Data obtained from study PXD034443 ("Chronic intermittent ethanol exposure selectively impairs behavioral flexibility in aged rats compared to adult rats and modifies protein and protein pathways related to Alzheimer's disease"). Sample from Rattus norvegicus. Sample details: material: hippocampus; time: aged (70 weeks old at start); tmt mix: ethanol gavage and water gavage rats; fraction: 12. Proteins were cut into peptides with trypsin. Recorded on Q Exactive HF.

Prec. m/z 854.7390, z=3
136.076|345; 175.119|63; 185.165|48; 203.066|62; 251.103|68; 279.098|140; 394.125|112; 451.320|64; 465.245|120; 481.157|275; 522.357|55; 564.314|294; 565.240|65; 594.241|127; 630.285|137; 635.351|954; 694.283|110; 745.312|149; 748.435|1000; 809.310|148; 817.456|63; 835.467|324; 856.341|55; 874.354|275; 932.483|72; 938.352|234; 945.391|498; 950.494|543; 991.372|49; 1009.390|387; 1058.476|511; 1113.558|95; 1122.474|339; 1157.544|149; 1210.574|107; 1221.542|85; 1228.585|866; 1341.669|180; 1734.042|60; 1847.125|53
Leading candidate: [TMTpro]-C[Carbamidomethyl]VALSDYDLVLAEDEEM[Oxidation]NR [confident, 99%]
Modifications: a TMTpro tag on the N-terminus, carbamidomethylation on C1 and oxidation on M17
Molecular formula: C101[13C]7H173N25[15N]2O40S2
Calculated monoisotopic mass: 2561.1950 Da
Error: +0.1 ppm
Matched intensity: 95%
Backbone bonds with an ion: 16 of 18
Precursor neutral mass: 2561.195 Da
Termini: one end was not made by the enzyme
Order not fixed by the main ion series: E16-N18
Assignments: 136.076: Y immonium | 175.119: y(1) | 203.066: internal SD | 251.103: internal DY-28 | 279.098: internal DY | 394.125: internal DYD | 465.245: b(1) | 481.157: internal SDYD | 564.314: b(2) | 565.240: y(4) | 630.285: y(5)-64 | 635.351: b(3) | 694.283: y(5) | 745.312: y(6)-64 | 748.435: b(4) | 809.310: y(6) | 817.456: b(5)-18 | 835.467: b(5) | 874.354: y(7)-64 | 932.483: b(6)-18 | 938.352: y(7) | 945.391: y(8)-64 | 950.494: b(6) | 991.372: y(8)-18 | 1009.390: y(8) | 1058.476: y(9)-64 | 1113.558: b(7) | 1122.474: y(9) | 1157.544: y(10)-64 | 1210.574: b(8)-18 | 1221.542: y(10) | 1228.585: b(8) | 1341.669: b(9)